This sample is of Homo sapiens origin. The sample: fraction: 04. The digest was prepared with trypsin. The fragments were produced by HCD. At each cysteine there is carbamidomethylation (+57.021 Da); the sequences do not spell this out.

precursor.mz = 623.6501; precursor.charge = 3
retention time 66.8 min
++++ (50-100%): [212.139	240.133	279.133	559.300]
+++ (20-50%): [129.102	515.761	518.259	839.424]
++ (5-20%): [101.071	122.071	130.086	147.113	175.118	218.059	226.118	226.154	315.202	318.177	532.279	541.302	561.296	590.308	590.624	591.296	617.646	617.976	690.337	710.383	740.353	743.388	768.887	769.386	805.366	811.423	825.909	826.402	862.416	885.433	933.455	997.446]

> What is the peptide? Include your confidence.
VPLREDEPKDEGSVGNK (prob. 0.99)

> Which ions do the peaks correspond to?
147.113 is y1, 318.177 is y3, 561.296 is y6, 690.337 is y7, 805.366 is y8, 933.455 is y9, 515.761 is y10(2+), 885.433 is y16(2+), 590.624 is y16(3+), 710.383 is b6, 839.424 is b7, 590.308 is b10(2+), 129.102 is y1-H2O, 130.086 is y1-NH3, 811.423 is a7, 617.646 is precursor-H2O(3+), 617.976 is precursor-NH3(3+), 740.353 is internal PLREDE